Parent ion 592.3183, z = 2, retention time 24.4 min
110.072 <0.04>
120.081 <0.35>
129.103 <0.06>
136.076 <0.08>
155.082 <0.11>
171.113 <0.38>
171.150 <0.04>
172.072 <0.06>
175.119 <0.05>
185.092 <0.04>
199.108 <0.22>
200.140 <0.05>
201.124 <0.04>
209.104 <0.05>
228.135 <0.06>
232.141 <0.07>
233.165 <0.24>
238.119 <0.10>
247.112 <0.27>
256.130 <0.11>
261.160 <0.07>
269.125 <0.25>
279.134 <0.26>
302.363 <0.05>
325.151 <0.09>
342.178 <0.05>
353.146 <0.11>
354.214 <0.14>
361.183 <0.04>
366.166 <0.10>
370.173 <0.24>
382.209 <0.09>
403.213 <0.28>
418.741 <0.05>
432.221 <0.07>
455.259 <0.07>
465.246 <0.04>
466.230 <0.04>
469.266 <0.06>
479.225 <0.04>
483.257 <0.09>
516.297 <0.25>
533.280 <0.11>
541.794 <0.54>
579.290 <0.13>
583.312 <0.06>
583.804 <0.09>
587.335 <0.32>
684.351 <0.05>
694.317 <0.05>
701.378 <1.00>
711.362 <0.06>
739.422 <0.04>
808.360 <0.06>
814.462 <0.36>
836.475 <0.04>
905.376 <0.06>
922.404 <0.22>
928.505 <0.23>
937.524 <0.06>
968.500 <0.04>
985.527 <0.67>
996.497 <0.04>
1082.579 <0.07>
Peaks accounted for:
- y2 +PM, 247.112
- y3 +R, 403.213
- y4 +I, 516.297
- y5 +A, 587.335
- y6 +N, 701.378
- y7 +I, 814.462
- y8 +N, 928.505
- y9 +G, 985.527
- y10 +P, 1082.579
- y10^2, 541.794
- b2 +TP, 199.108
- b3 +G, 256.130
- b4 +N, 370.173
- b5 +I, 483.257
- b9, 937.524
- b9^2, 469.266
- y6-NH3, 684.351
- y9-NH3, 968.500
- y10-NH3^2, 533.280
- b3-H2O, 238.119
- b4-NH3, 353.146
- b5-H2O, 465.246
- b5-NH3, 466.230
- b6-H2O, 579.290
- a2, 171.113
- a3, 228.135
- a4, 342.178
- a5, 455.259
- parent-H2O^2, 583.312
- parent-NH3^2, 583.804
- PG internal, 155.082
- GN internal, 172.072
- PGN internal, 269.125
- PGNI internal, 382.209
Putative IDs:
1) TPGNINAIRPM (confidence 0.99)
Formula: C50H86N16O15S | Calculated mass: 1182.6179 Da | Error: +3.5 ppm | Bonds covered: 9 of 10 | Species: Legionella pneumophila | Precursor neutral mass: 1182.622 Da | Cleavage: one end was not made by the enzyme | Order not shown by the fragments: P10-M11

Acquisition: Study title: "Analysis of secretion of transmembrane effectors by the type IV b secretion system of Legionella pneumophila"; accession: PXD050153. Source species: Legionella pneumophila. The digest was prepared with trypsin. The measurements used Q Exactive as the mass spectrometer and HCD for fragmentation.